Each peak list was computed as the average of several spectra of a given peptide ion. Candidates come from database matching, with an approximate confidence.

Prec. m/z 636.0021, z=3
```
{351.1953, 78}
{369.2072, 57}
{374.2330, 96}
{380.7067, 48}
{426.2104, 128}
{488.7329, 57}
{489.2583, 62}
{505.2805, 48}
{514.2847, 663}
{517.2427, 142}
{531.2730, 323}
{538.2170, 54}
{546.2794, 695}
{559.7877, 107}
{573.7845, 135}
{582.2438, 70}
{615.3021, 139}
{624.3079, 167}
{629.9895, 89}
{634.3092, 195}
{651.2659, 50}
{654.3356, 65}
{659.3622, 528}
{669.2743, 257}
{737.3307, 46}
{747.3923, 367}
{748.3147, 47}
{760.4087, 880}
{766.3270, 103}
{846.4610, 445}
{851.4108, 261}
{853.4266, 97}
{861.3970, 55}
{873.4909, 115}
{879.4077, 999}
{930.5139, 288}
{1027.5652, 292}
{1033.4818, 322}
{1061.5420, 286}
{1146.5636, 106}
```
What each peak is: y(4) = 374.2330; y(5) = 489.2583; y(6) = 546.2794; y(7) = 659.3622; y(8) = 760.4087; y(8)^2+ = 380.7067; y(9) = 873.4909; y(10) = 930.5139; y(11) = 1027.5652; y(11)^2+ = 514.2847; y(17)^2+ = 853.4266; b(5) = 582.2438; b(6) = 669.2743; b(7) = 766.3270; b(8) = 879.4077; b(9)^2+ = 488.7329; b(10) = 1033.4818; b(10)^2+ = 517.2427; b(11) = 1146.5636; b(11)^2+ = 573.7845; b(12)^2+ = 624.3079; y(11)-H2O^2+ = 505.2805; b(6)-H2O = 651.2659; b(7)-H2O = 748.3147; b(8)-H2O = 861.3970; b(12)-H2O^2+ = 615.3021; a(8) = 851.4108; p-H2O^3+ = 629.9895; int PGIT = 369.2072
Interpretation: SLEDHSPLPGITLGDIGGK - confident, 99%
Elemental formula: C83H136N22O29
Theoretical neutral mass: 1904.9844 Da
Matched intensity: 77%
Bond coverage: 12 of 18

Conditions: Organism of origin: Zea mays. The fragmentation method was CID.